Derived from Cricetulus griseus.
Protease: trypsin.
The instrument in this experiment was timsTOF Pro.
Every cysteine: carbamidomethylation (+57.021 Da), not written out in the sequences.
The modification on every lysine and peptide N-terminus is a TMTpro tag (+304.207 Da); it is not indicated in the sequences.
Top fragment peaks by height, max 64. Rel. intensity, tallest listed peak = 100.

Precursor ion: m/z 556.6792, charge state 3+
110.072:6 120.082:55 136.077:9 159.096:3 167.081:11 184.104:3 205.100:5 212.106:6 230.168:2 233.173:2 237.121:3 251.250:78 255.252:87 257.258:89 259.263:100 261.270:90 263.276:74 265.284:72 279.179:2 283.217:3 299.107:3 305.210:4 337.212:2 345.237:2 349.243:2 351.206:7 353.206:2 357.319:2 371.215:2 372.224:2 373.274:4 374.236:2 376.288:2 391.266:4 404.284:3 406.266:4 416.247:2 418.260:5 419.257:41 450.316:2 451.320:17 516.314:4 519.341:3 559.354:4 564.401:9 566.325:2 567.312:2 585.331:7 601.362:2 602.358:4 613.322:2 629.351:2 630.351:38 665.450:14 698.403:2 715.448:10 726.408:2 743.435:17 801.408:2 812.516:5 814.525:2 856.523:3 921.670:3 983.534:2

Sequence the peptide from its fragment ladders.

Precursor: m/z 556.6792; charge: 3+; neutral mass: 1667.016 Da.

From a start of water plus a proton (19.018), the y ions read from the C-terminal end:
y1 451.320: +432.302 = K(+304.21)
y2 564.401: +113.081 = L/I
y3 665.450: +101.049 = T
y4 812.516: +147.066 = F
MH+ - last y ion: 855.51 = an unassigned stretch

For the b series, read from the N-terminus and start from a proton (1.007):
b1 419.257: +418.250 = N with the terminal +304.21
b2 516.314: +97.057 = P
b3 630.351: +114.037 = N
b4 743.435: +113.084 = L/I
b5 856.523: +113.088 = L/I

NPNLLFTLK, calculated mass 1667.027 Da, is the peptide that was matched. The steps do not tell L from I, so the letters chosen there are not shown by the ladders.

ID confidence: confident
Ions assigned: 120.08 Imm-F; 419.26 b1+; 630.35 b3+; 451.32 y1+; 743.44 b4+; 665.45 y3+; 564.40 y2+; 812.52 y4+; 391.27 a1+; 516.31 b2+; 602.36 a3+; 856.52 b5+; 613.32 b3-NH3+; 726.41 b4-NH3+